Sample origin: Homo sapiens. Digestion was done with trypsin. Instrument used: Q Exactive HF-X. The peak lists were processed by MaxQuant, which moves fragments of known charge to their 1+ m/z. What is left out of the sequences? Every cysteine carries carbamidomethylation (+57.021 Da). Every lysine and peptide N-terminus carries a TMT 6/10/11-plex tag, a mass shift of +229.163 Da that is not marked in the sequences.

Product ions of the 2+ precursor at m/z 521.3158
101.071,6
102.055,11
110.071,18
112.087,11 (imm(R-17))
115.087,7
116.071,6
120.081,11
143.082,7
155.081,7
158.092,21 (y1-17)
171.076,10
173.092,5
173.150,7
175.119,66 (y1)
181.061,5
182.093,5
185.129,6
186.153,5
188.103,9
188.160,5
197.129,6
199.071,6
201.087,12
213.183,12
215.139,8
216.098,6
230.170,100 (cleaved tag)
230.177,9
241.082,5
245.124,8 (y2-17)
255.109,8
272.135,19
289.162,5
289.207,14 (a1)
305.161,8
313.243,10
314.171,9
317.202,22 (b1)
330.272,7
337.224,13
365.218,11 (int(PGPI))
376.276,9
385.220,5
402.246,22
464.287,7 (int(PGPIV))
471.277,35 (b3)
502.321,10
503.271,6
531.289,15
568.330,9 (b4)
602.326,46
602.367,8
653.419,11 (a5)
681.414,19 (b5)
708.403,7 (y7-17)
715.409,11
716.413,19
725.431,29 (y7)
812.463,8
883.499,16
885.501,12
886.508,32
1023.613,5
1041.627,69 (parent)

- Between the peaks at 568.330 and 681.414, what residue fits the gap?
  Delta = 113.084; match: leucine or isoleucine (L/I) (residue mass 113.084).

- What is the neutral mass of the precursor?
  Applying (m/z − 1.00728) × 2 yields 1040.617 Da.

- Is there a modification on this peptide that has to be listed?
  No, none.

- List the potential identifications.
  SPGPIVSR
Estimated confidence: probable

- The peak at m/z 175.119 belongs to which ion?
  Peak at m/z 175.119, assigned y1: the last residue (R), charge 1+.

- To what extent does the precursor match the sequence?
  Using the theoretical m/z of 521.3163, one obtains an error of -1.0 ppm.